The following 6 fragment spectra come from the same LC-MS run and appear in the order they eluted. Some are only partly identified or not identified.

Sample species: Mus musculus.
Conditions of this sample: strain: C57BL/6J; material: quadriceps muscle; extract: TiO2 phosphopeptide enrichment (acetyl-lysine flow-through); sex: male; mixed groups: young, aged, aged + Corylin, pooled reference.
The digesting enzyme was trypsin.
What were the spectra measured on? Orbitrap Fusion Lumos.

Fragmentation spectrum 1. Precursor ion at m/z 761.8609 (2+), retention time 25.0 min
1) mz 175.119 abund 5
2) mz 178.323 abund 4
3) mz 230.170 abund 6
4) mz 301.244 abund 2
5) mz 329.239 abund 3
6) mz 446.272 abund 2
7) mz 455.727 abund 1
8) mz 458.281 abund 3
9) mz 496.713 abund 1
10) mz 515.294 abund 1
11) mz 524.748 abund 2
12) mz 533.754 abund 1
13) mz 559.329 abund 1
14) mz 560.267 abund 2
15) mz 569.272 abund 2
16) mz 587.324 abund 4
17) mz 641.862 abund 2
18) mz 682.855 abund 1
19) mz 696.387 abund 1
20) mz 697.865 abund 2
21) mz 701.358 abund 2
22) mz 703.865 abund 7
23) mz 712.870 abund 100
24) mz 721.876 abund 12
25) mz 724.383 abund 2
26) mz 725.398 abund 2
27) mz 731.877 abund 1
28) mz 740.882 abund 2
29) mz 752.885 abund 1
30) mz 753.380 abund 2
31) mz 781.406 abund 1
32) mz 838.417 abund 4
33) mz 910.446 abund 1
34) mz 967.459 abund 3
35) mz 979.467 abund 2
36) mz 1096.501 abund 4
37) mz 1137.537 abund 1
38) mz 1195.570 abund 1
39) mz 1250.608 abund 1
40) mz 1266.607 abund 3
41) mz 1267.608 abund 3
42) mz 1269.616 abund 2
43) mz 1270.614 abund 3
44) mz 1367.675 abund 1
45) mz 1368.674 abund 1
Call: (tmt)-VEEHGES(ph)SALR
Confidence: almost certain, 98%
Formula: C57[13C]4H101N17[15N]O25P | Bonds covered: 8 of 10 | Protein match: Obscurin (Obscn, A2AAJ9) | Order taken from the database: S8-L10
Matched peaks: parent-H3PO4++ = 712.87, cleaved tag = 230.17, y1 = 175.12, b3 = 587.32, y10-H3PO4 = 1096.50, y8-H3PO4 = 838.42, b2 = 458.28, b1 = 329.24, y9-H3PO4 = 967.46, y4 = 446.27, y7-H3PO4 = 701.36, b4 = 724.38, a1 = 301.24, b7-H3PO4 = 979.47, b9-H3PO4++ = 569.27, y5-H3PO4 = 515.29, b6 = 910.45, a4 = 696.39, a3 = 559.33, b6++ = 455.73, b8-H3PO4++ = 533.75, b5 = 781.41, b9-H3PO4 = 1137.54

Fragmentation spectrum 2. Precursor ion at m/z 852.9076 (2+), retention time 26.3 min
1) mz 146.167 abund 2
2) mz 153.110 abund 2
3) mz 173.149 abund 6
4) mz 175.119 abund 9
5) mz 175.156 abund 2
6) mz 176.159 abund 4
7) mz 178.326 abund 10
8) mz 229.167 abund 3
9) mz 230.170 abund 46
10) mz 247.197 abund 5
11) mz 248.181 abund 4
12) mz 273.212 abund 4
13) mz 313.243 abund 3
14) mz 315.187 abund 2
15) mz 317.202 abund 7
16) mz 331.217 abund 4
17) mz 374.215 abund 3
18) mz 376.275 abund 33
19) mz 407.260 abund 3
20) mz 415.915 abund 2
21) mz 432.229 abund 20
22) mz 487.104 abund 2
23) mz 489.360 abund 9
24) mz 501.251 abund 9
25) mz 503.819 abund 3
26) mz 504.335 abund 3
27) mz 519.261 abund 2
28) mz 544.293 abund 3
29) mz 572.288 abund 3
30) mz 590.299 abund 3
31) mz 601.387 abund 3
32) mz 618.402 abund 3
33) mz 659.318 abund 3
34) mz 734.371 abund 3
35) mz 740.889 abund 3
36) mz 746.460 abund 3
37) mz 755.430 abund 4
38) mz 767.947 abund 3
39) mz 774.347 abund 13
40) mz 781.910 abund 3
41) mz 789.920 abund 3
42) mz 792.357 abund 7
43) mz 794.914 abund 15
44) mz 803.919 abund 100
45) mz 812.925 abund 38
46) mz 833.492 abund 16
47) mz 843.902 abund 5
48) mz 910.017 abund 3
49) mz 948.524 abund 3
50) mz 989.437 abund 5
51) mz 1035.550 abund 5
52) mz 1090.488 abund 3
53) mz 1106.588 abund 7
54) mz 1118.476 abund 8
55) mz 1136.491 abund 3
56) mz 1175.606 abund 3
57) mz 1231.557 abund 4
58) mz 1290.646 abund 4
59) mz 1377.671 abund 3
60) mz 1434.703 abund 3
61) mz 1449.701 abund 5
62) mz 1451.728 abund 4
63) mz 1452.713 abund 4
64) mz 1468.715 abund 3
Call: (tmt)-SDS(ph)ASDSQEIK(tmt)
Confidence: more likely than not, 70%
Could also be: (tmt)-SDSAS(ph)DSQEIK(tmt) (less likely, 30%)
Protein match: Glycylpeptide N-tetradecanoyltransferase 2 (Nmt2, O70311)
Matched peaks (first sequence): parent-H3PO4++ = 803.92, cleaved tag = 230.17, y1 = 376.28, b2 = 432.23, y5 = 833.49, b6-H3PO4 = 774.35, b3-H3PO4 = 501.25, y2 = 489.36, b9-H3PO4 = 1118.48, y8 = 1106.59, b1 = 317.20, y7 = 1035.55, parent-H2O++ = 843.90, b8-H3PO4 = 989.44, b10-H3PO4 = 1231.56, y10-H3PO4 = 1290.65, y9-H3PO4 = 1175.61, b4-H3PO4 = 572.29, b5-H3PO4 = 659.32, y4 = 746.46, y3 = 618.40, y6 = 948.52

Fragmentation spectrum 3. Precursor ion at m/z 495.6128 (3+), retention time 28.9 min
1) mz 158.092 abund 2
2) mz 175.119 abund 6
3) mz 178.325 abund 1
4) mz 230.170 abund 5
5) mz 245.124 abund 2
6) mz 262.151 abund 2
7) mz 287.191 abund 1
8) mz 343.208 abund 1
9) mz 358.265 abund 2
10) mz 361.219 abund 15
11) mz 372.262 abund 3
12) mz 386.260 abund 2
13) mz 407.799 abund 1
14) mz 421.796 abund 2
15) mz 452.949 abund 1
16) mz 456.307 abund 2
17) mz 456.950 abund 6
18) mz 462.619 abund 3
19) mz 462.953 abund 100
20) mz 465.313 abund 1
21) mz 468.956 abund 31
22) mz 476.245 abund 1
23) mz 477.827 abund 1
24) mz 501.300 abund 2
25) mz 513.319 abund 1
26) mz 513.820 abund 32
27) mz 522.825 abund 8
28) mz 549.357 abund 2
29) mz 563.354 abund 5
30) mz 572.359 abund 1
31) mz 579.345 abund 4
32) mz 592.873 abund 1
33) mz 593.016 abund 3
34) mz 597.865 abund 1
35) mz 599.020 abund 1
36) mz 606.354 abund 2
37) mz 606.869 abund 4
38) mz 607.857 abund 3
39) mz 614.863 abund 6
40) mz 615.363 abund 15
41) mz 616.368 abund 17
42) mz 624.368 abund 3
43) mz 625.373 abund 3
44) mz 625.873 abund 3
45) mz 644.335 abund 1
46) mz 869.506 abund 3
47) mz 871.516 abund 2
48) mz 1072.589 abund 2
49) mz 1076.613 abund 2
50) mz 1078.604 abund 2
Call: (tmt)-GVK(tmt)VS(ph)DVSR
Confidence: almost certain, 99%
Formula: C55[13C]8H112N15[15N]2O21P | Bonds covered: 8 of 8 | Protein match: Titin (Ttn, A2ASS6) | Order taken from the database: none
Matched peaks: parent-H3PO4+++ = 462.95, b6-H3PO4++ = 513.82, y3 = 361.22, y1 = 175.12, cleaved tag = 230.17, b7-H3PO4++ = 563.35, b8-H3PO4++ = 606.87, b3++ = 372.26, y1-NH3 = 158.09, y2-NH3 = 245.12, b5-H3PO4++ = 456.31, b4++ = 421.80, y2 = 262.15, y7-H3PO4++ = 501.30, a2 = 358.27, b2 = 386.26, y3-H2O = 343.21, y6-H3PO4 = 644.34, b1 = 287.19, y4 = 476.25

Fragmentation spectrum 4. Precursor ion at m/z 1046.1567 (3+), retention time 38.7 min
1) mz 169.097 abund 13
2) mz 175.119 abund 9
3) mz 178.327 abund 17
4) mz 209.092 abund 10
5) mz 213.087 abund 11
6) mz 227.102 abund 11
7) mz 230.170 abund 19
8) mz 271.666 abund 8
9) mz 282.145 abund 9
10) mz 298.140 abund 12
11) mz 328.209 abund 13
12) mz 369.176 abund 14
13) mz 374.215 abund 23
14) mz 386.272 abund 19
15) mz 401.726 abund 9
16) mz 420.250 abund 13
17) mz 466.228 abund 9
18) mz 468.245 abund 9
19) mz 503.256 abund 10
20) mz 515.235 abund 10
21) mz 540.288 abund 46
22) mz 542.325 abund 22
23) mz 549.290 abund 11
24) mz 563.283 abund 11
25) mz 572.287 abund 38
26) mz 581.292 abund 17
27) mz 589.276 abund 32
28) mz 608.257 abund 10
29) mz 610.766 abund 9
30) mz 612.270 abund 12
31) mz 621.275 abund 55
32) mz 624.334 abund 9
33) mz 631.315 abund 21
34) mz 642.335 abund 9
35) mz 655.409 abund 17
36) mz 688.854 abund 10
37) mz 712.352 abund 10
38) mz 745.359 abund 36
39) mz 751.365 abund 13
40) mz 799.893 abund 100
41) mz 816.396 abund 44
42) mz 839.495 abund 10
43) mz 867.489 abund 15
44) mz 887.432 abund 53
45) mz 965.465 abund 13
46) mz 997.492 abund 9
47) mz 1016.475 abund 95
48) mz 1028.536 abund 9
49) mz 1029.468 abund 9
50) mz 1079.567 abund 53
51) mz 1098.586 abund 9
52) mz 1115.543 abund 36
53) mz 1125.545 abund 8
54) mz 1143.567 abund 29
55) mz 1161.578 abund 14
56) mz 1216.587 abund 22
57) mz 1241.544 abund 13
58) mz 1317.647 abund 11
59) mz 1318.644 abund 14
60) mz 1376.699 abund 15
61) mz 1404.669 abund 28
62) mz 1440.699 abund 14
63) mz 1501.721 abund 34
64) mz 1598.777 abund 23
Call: (tmt)-RSS(ph)LM(ox)EPDPAEPPSTTVEAANGAEQAR
Confidence: about even, 60%
Could also be: (tmt)-RS(ph)SLM(ox)EPDPAEPPSTTVEAANGAEQAR (about even, 40%)
Protein match: Smoothelin (Smtn, A0AAQ4VMU7)
Matched peaks (first sequence): y16++ = 799.89, y10 = 1016.48, b8++ = 621.28, y9 = 887.43, y8 = 816.40, b8-H3PO4++ = 572.29, y11 = 1115.54, y7 = 745.36, y15 = 1501.72, b8-H3PO4 = 1143.57, y14 = 1404.67, y3 = 374.22, y16 = 1598.78, y12 = 1216.59, b3-H3PO4 = 542.33, y6 = 631.32, cleaved tag = 230.17, b1 = 386.27, b4-H3PO4 = 655.41, y13 M+1 = 1318.64, b11-H3PO4 = 1440.70, b8 = 1241.54, y15++ = 751.37, b4-H3PO4++ = 328.21, internal-PA = 169.10, b6-CH4SO = 965.47, internal-PAE = 298.14, b8-H2O++ = 612.27, internal-PD = 213.09, y13 = 1317.65, internal-EP = 227.10, y4 = 503.26, internal-EP-H2O = 209.09, b6++ = 515.24, b6 = 1029.47, y1 = 175.12, internal-PPS = 282.15, b7-H3PO4 = 1028.54, b5-H3PO4++ = 401.73, b3-H3PO4++ = 271.67

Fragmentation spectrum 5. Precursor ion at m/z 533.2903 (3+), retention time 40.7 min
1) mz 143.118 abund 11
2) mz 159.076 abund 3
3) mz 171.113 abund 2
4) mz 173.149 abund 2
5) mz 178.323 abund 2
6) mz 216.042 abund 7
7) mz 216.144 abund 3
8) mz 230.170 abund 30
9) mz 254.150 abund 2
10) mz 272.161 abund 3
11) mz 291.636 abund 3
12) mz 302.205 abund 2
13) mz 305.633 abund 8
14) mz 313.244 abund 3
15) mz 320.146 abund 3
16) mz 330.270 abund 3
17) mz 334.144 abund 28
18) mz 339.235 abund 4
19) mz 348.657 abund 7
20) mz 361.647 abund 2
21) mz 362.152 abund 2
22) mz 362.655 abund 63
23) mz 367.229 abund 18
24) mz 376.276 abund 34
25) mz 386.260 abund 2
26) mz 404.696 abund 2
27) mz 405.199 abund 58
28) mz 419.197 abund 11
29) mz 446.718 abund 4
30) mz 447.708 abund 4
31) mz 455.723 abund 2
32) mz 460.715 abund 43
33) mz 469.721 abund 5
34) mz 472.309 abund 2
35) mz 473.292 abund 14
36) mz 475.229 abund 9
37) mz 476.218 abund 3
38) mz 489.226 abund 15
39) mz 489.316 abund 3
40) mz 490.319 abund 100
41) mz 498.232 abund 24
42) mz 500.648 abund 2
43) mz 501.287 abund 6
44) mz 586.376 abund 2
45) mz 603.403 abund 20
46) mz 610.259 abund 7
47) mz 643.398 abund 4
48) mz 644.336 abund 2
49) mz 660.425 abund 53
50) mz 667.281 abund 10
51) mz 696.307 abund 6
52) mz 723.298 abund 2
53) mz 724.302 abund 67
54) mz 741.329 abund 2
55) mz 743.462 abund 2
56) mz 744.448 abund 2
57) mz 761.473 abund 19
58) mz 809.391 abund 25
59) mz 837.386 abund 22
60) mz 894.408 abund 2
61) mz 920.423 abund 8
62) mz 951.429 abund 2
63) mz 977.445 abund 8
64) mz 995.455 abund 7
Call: (tmt)-HY(ph)GGLTGLNK(tmt)
Confidence: almost certain, 99%
Formula: C63[13C]8H115N16[15N]2O21P | Bonds covered: 9 of 9 | Order taken from the database: none
Matched peaks: y2 = 490.32, b4 = 724.30, b4++ = 362.66, y4 = 660.43, b6-H2O++ = 460.72, y1 = 376.28, cleaved tag = 230.17, b3++ = 334.14, a5 = 809.39, b7++ = 498.23, b5 = 837.39, y3 = 603.40, y5 = 761.47, b1 = 367.23, b7-H2O++ = 489.23, y2-NH3 = 473.29, b5++ = 419.20, internal-GL-CO = 143.12, b3 = 667.28, b7-H2O = 977.45, b6-H2O = 920.42, b2++ = 305.63, imm Y(ph) = 216.04, b7 = 995.46, b2 = 610.26, a4 = 696.31, b6++ = 469.72, y4-NH3 = 643.40, a1 = 339.24, internal-TG = 159.08, internal-GLT = 272.16, internal-GLT-H2O = 254.15, internal-GL = 171.11, y5-H2O = 743.46, y5-NH3 = 744.45, y3-NH3 = 586.38, y3++ = 302.21, y2-H2O = 472.31

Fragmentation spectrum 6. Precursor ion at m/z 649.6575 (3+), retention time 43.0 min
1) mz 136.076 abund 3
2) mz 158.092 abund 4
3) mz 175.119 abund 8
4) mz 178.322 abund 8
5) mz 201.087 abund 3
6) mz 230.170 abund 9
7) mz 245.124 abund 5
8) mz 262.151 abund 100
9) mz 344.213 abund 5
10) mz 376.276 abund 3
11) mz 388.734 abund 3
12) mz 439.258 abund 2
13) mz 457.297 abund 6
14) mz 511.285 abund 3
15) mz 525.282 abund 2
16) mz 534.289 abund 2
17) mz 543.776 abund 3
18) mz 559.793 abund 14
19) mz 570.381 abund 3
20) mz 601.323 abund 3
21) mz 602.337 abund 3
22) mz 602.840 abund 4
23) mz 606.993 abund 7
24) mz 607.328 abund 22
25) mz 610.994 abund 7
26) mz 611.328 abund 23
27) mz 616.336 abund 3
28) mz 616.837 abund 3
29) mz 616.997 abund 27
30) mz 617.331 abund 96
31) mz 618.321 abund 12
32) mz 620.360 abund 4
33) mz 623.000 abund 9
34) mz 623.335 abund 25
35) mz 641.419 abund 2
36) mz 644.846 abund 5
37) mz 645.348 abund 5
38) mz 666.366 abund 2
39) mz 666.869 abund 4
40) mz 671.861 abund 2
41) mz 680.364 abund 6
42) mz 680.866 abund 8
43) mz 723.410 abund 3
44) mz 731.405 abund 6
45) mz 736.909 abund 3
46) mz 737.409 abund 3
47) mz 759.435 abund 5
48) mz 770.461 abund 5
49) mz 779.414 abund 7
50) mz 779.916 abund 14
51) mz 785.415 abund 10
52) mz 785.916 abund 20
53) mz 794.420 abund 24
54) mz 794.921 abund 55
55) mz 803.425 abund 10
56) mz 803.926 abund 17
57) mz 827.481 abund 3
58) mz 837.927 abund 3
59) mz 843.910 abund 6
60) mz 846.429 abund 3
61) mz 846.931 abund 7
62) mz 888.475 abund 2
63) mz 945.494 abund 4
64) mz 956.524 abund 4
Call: (tmt)-NLYREGSS(ph)IGAIDSR
Confidence: highly likely, 90%
Could also be: (tmt)-NLYREGS(ph)SIGAIDSR (less likely, 5%)
Formula: C76[13C]4H133N23[15N]O30P | Bonds covered: 9 of 14 | Protein match: Citrate synthase, mitochondrial (Cs, Q9CZU6) | Order taken from the database: E5-S7, G10-D13
Matched peaks (first sequence): y2 = 262.15, parent-H3PO4+++ = 617.00, b13-H3PO4++ = 794.42, b8-H3PO4++ = 559.79, y6 = 618.32, cleaved tag = 230.17, y1 = 175.12, b11-H3PO4++ M+1 = 680.87, b2 = 457.30, b11-H3PO4++ = 680.36, y7 = 731.41, b10-H3PO4++ M+1 = 645.35, b4-NH3 = 759.44, b1 = 344.21, b10-H3PO4++ = 644.85, y2-NH3 = 245.12, y1-NH3 = 158.09, b3 = 620.36, b6-NH3 = 945.49, b9-H3PO4++ M+1 = 616.84, b12-H3PO4++ M+1 = 737.41, imm Y = 136.08, b4++ = 388.73, b9-H3PO4++ = 616.34, b12-H3PO4++ = 736.91, b7++ = 525.28, b5-NH3 = 888.48